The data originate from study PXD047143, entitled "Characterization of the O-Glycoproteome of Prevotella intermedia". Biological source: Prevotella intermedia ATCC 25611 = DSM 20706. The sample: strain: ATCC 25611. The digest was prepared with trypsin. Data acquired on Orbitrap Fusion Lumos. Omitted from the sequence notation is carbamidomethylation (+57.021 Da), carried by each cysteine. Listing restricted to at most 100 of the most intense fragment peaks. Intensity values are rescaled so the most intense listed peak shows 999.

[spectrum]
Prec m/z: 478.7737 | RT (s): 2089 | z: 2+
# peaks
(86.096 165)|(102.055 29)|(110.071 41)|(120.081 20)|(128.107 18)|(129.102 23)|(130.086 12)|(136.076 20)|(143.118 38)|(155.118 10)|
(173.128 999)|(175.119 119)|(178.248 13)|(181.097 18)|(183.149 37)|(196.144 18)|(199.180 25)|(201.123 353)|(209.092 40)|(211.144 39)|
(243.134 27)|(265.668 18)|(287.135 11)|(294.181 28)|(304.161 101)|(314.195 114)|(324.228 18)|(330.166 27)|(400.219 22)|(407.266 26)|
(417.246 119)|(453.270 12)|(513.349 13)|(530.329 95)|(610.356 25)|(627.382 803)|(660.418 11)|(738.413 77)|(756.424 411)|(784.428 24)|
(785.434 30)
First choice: SIEPLLER
Estimated confidence: 0.99
Modified residues: none | Chemical formula: C42H73N11O14 | Theoretical neutral mass: 955.5338 Da | Mass error: -1.0 ppm | Share of listed intensity explained: 89% | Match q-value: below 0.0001
Fragment matches:
  173.128 a2
  627.382 y5
  756.424 y6
  201.123 b2
  86.096 immonium L/I
  417.246 y3
  175.119 y1
  314.195 y5²⁺
  304.161 y2
  530.329 y4
  738.413 y6-H2O
  211.144 PL internal
  183.149 PL-CO internal
  102.055 immonium E
  243.134 IE internal
  330.166 b3
  610.356 y5-NH3
  400.219 y3-NH3
  265.668 y4²⁺
  324.228 PLL internal
  453.270 IEPL internal
  287.135 y2-NH3